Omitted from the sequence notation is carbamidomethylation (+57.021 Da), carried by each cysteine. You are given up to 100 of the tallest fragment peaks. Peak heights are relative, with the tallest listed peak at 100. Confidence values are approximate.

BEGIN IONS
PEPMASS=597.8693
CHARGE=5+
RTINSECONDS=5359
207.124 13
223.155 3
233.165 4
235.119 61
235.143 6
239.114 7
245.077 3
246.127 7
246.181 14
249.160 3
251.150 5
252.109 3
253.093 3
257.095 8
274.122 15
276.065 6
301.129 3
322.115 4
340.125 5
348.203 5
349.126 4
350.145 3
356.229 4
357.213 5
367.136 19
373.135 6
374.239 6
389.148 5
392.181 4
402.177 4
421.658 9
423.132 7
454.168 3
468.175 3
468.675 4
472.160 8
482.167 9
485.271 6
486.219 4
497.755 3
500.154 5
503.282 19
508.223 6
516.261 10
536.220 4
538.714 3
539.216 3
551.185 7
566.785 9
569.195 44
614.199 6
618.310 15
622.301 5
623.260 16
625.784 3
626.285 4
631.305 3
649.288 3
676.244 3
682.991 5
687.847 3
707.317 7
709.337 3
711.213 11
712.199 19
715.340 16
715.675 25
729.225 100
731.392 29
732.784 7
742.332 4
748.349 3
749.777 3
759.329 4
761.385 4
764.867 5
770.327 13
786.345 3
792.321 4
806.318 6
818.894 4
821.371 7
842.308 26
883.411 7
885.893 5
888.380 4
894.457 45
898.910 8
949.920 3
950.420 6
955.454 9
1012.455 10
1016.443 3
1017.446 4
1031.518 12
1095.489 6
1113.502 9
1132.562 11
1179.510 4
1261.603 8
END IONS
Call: LCSDHNDPHLCDFIETHYLDEQVK
Confidence: almost certain, 99%
Modified residues: only the fixed ones
Mass error: +1.1 ppm
Bonds covered: 17 of 23
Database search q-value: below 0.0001
Source protein: Ferritin (LOC127351862, A0A8C4I394)
Species: Dicentrarchus labrax
Measured neutral mass: 2984.310 Da
Order taken from the database: L1-C2, S3-D7, V23-K24
Ions assigned: 894.457 = y7 | 731.392 = y6 | 842.308 = b7 | 715.675 = y17+++ isotope | 367.136 = int DHN | 503.282 = y4 | 715.340 = y17+++ | 623.260 = int PHLCD | 274.122 = b2 | 618.310 = y5 | 246.181 = y2 | 770.327 = int PHLCDF | 1031.518 = y8 | 1132.562 = y9 | 516.261 = y8++ | 421.658 = b7++ | 566.785 = y9++ | 955.454 = y15++ | 1261.603 = y10 | 898.910 = y14++ | 423.132 = int CDF | 246.127 = a2 | 732.784 = b12++ | 806.318 = b13++ | 485.271 = y4-H2O | 374.239 = y3 | 373.135 = int DEQ | 500.154 = int CSDH | 682.991 = y16+++ | 357.213 = y3-NH3 | 340.125 = int SDH | 389.148 = int LCD | 348.203 = int PHL | 622.301 = y10-H2O++ | 536.220 = int LCDF | 761.385 = y12++ | 356.229 = y3-H2O | 486.219 = int LDEQ | 322.115 = int SDH-H2O | 402.177 = int THY | 392.181 = int YLD | 818.894 = y13++ | 350.145 = int DPH | 687.847 = y11++ | 454.168 = int SDHN | 539.216 = b9++ isotope | 631.305 = y10++ | 538.714 = b9++

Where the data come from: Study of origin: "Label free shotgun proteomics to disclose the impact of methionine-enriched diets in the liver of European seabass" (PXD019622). Source species: Dicentrarchus labrax. Liver protein extracted in urea/thiourea/CHAPS, 2-D cleanup, SP3 preparation, Trypsin/LysC digestion; nanoLC on 50 cm C18 EASY-Spray column coupled to Q Exactive, positive DDA top-10 HCD; TOP3 precursor-intensity label-free quantification. Sample details: material: liver; time: 85 days of feeding. The proteins had been digested by trypsin. These spectra were measured on Q Exactive.